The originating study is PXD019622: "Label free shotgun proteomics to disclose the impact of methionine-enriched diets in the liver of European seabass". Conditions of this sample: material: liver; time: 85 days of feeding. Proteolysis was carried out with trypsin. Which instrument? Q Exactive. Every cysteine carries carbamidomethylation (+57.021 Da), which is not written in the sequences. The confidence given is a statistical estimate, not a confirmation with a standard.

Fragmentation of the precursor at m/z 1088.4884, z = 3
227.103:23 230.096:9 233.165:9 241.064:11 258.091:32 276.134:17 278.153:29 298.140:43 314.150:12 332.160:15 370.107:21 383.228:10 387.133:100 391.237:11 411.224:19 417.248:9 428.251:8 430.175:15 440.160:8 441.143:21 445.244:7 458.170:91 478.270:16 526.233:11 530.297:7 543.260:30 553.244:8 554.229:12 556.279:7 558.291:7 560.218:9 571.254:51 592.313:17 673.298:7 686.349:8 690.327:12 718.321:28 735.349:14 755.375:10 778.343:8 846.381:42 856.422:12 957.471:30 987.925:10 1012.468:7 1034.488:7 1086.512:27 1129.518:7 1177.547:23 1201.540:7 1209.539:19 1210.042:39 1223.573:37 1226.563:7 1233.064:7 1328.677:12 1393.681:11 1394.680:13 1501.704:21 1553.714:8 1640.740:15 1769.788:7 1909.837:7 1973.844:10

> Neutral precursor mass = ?
It comes to 3262.443 Da, via (m/z − 1.00728) × 3.

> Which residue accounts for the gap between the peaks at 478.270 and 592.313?
The residue mass of asparagine (N) is 114.043, which matches the gap of 114.043.

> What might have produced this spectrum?
CPEALFQPSFLGM[Oxidation]ESCGIHETTYNSIMK (almost certain)

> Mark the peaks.
b(3) (387.133), b(4) (458.170), b(5) (571.254), int. PEA (298.140), b(7) (846.381), y(21)^2+ isotope (1210.042), y(10) (1223.573), b(2) (258.091), y(8) (957.471), a(5) (543.260), y(2) (278.153), b(6) (718.321), y(9) (1086.512), int. PE (227.103), y(21)-64^2+ (1177.547), y(21)^2+ (1209.539), int. PEAL (411.224), int. FQ (276.134), y(5) (592.313), y(4) (478.270), a(4) (430.175), int. PSF (332.160), y(14) (1640.740), y(12) isotope (1394.680), int. PSF-18 (314.150), y(7) (856.422), a(6) (690.327), y(3) (391.237), y(12) (1393.681), y(6) (755.375), y(17) (1973.844), a(2) (230.096), int. PEALFQ (686.349), b(5)-18 (553.244), b(4)-18 (440.160), y(13) (1553.714), int. PEALF (558.291), y(17)-64 (1909.837), y(15) (1769.788), int. PSFL (445.244)

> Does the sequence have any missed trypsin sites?
There are none.

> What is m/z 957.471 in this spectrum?
The peak at m/z 957.471 comes from y(8), that is, the last 8 residues (TTYNSIMK), charge 1+.

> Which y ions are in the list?
y2, y3, y4, y5, y6, y7, y8, y9, y10, y12, y13, y14, y15, y17 and y21.

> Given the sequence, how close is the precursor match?
Calculated m/z: 1088.4887; error: -0.3 ppm.